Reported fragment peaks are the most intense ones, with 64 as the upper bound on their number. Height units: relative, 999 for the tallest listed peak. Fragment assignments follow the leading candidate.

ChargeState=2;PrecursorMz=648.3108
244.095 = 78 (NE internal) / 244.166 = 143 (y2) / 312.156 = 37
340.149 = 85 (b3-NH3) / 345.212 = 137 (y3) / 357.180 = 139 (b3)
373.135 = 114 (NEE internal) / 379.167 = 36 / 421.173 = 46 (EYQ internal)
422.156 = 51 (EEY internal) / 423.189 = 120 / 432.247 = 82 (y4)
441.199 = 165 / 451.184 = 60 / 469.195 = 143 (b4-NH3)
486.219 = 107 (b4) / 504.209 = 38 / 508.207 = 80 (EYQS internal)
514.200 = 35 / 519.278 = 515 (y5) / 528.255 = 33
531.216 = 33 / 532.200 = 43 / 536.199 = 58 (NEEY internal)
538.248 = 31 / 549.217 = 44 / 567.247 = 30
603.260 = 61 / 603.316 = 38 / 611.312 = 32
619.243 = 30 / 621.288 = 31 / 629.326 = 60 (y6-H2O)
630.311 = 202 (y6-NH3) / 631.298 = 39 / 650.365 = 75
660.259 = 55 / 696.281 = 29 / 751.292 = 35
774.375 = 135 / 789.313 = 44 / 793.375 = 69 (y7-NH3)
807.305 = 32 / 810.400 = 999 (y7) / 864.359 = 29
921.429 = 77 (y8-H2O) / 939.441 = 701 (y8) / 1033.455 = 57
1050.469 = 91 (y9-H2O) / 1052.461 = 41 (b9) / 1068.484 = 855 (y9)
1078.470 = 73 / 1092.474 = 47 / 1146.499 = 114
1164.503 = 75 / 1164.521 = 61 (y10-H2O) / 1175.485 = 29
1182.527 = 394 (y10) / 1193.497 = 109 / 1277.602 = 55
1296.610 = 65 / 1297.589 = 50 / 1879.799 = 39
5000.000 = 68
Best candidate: LNEEYQSSTPK [almost certain]
Mods: none
Precursor mass error: +2.3 ppm
Share of listed intensity explained: 71%

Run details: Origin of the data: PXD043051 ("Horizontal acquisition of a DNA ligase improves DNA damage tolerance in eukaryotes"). Biological source: Adineta vaga. The sample: material: whole animal soluble protein extract. The proteins underwent trypsin digestion. Instrument: timsTOF Pro.